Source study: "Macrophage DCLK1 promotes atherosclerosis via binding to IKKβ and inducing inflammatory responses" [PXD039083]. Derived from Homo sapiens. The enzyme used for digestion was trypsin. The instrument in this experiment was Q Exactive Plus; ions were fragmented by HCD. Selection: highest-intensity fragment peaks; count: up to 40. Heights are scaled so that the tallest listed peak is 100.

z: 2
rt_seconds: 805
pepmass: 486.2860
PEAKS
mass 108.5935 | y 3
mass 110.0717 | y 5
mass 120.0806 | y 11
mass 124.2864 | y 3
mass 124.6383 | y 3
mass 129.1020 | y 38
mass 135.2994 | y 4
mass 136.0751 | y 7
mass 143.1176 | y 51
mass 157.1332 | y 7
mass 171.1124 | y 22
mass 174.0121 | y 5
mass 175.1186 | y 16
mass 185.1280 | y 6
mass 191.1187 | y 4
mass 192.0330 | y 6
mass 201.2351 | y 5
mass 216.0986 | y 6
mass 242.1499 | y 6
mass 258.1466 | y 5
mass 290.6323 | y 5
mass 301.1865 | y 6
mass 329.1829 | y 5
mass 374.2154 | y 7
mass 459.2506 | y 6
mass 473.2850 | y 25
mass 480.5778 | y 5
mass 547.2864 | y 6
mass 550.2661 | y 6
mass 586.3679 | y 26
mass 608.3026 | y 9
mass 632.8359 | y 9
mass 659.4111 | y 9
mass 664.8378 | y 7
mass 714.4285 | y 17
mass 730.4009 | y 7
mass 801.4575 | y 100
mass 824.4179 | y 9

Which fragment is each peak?
175.1186: y1 +R, 374.2154: y3 +AQ, 473.2850: y4 +V, 586.3679: y5 +I, 714.4285: y7 +GA, 801.4575: y8 +S, 171.1124: b2 +AV, 258.1466: b3 +S, 143.1176: a2, 157.1332: int AI-CO, 185.1280: int AI, 216.0986: int SGA, 242.1499: int GAI, 329.1829: int SGAI

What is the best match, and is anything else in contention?
#1 AVSGAIVAQR | 0.99

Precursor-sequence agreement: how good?
Referenced to the computed m/z of 486.2853, the error is +1.5 ppm.

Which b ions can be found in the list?
b2 and b3.

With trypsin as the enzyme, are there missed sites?
The peptide contains none.